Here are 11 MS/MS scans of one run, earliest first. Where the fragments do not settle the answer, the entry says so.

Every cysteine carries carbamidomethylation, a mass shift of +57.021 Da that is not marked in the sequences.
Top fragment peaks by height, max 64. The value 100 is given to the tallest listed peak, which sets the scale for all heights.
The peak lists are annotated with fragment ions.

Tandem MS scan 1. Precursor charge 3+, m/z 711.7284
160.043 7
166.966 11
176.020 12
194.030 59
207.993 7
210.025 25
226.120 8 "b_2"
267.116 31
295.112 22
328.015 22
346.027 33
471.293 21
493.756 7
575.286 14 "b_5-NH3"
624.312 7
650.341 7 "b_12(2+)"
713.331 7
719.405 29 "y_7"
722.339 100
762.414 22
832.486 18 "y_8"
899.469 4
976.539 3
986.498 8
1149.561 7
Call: PQTKHPSNAPQLLSSVTVAR selected as M+2
How sure: weak

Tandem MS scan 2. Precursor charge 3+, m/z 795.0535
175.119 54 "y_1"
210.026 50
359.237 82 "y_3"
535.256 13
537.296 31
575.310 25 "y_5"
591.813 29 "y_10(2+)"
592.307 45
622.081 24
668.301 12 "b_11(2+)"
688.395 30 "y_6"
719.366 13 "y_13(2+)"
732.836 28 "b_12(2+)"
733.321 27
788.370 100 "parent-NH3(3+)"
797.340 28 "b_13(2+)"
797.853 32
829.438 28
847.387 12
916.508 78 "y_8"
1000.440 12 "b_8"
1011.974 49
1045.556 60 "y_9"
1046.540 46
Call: HQRDFCVGPTHEEVITDLAR selected as M+3
How sure: moderate
Other candidates: HNREFCVGPTHEEVITDLAR selected as M+3, very weak
The fragments do not clearly separate these candidates.

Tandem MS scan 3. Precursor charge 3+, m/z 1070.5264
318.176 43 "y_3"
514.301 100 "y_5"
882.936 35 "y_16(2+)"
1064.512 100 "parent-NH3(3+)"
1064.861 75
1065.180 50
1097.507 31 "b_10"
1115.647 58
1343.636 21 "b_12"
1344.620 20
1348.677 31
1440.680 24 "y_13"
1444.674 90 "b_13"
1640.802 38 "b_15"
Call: SRYGNYIGGEFVTPVKGQYFENTSPVNGK selected as M+1
How sure: strong
Protein's organism: Pseudomonas putida

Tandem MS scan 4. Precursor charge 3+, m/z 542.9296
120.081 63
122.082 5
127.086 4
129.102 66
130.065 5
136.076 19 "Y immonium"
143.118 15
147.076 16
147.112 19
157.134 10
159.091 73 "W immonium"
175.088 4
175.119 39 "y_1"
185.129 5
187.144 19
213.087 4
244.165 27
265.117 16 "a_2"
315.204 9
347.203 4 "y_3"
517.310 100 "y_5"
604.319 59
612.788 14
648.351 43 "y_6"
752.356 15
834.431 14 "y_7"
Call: EYVGANGTWMGITAR selected as M+1
How sure: strong
Protein's organism: Pseudomonas putida

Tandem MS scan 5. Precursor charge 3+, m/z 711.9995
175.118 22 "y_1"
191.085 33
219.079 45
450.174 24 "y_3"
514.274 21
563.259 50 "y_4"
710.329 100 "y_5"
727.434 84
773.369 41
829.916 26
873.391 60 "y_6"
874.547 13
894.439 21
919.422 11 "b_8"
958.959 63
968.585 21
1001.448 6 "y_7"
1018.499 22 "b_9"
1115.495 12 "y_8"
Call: IENRFN(deam)GSVNQYFLCDR selected as M+1
How sure: moderate
Other candidates: IEN(deam)RFNGSVNQYFLCDR selected as M+1, very weak
Protein's organism: Pseudomonas putida

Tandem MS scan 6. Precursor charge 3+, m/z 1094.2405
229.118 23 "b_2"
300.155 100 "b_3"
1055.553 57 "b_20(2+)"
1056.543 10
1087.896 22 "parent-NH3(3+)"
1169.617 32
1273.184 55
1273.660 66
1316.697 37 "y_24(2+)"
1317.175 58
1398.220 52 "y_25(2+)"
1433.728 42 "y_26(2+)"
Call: DLALAYSPGVAEPVREIGRDPELAYQYTGK selected as M+2
How sure: weak

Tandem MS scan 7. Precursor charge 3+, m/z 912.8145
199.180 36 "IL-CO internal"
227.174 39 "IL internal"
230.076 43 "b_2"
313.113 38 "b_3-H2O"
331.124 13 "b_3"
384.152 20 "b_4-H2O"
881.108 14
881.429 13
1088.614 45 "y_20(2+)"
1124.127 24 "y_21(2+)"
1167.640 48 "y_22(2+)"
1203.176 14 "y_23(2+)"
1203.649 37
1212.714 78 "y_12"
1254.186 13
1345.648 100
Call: NDTASAGCQLYLTKPLGIGILTTAEK selected as M+1
How sure: weak

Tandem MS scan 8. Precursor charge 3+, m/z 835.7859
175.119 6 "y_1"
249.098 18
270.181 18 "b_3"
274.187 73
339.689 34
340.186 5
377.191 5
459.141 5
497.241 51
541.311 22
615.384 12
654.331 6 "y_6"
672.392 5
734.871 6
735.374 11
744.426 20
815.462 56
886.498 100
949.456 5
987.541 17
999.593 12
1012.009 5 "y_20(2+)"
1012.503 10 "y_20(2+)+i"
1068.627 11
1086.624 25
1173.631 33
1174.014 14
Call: VVALVGEVADDGTLEIVGIGTHPSR selected as M+1
How sure: very weak
Other candidates: VVALVGEVGEDGTLEIVGIGTHPSR selected as M+1, very weak
The fragments do not clearly separate these candidates.

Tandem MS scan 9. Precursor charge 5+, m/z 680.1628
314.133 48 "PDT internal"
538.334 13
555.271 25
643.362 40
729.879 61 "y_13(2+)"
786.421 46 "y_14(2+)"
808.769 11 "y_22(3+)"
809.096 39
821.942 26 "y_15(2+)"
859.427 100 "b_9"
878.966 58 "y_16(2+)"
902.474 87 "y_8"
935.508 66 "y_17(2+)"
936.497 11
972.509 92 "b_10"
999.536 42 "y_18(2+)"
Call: SEAFKPAGALPDTLQLNALELDAKGDLLHGYK selected as M+1
How sure: strong
Protein's organism: Pseudomonas putida

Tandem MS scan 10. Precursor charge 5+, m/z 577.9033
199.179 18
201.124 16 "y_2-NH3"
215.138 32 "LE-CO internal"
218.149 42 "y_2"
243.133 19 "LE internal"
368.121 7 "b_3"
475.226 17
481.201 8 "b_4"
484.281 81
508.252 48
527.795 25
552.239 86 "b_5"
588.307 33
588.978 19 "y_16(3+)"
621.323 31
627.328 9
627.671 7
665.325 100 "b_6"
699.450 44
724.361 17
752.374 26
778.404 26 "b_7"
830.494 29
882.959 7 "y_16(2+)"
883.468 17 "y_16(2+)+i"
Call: DHDLALLEVNPLVIKADGDLHCLDAK selected as M+1
How sure: strong
Protein's organism: Pseudomonas putida

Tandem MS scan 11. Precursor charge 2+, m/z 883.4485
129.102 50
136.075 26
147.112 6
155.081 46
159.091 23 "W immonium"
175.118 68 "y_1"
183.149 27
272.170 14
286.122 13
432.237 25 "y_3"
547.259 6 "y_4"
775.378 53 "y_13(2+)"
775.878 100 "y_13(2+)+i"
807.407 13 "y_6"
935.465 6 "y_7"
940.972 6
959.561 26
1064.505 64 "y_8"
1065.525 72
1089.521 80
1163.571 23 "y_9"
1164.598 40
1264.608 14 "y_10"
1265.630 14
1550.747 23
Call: LTPGMTVEQLFDAWR selected as M+2
How sure: very strong
Protein's organism: Pseudomonas putida

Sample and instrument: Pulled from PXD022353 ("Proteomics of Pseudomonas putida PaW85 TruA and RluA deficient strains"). Sample origin: Pseudomonas putida KT2440. Digestion of the proteins employed trypsin. Acquisition was done on LTQ Orbitrap XL.